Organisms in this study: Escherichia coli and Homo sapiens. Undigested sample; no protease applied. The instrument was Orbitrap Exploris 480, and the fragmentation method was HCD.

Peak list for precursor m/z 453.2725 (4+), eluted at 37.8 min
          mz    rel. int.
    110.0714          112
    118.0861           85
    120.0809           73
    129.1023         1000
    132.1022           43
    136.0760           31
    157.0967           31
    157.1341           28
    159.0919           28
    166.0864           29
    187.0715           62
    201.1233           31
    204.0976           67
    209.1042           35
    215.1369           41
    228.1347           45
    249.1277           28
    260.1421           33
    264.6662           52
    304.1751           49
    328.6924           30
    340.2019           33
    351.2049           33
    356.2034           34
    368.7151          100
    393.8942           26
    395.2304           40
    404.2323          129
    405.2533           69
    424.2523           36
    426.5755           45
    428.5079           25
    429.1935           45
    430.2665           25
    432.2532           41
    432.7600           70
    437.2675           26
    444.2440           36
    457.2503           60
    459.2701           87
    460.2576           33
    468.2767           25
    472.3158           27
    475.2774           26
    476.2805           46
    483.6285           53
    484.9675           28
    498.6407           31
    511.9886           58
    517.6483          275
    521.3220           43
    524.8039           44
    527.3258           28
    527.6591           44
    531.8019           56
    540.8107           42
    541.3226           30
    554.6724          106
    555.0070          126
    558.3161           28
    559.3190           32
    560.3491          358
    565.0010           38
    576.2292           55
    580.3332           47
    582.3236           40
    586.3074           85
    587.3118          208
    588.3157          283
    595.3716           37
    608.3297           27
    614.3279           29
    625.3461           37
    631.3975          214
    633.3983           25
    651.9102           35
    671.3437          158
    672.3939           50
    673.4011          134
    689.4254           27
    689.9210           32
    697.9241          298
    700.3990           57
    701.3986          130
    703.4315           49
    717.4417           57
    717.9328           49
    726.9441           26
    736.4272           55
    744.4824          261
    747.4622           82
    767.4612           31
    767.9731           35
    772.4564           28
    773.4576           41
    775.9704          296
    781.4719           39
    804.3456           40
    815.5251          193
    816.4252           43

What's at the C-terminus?
V = valine.

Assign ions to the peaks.
mz,ion
118.0861,y1
249.1277,y2
631.3975,y5
744.4824,y6
815.5251,y7
472.3158,y8^2
697.9241,y12^2
747.4622,y13^2
498.6407,y13^3
775.9704,y14^2
517.6483,y14^3
560.3491,y15^3
260.1421,b2
356.2034,b10^3
393.8942,b11^3
483.6285,b13^3
781.4719,b14^2
521.3220,b14^3
565.0010,b15^3
767.4612,y14-NH3^2
524.8039,b10-H2O^2
110.0714,imm H

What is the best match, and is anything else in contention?
- MKGVGTRHKALIRIMV [firm, 99%]
Probable second peptide in the scan: SNRVVDLM(ox)AHMA, charge 3, m/z 453.89; its peaks: y4 429.1935, b4 457.2503, y5 576.2292, b6 671.3437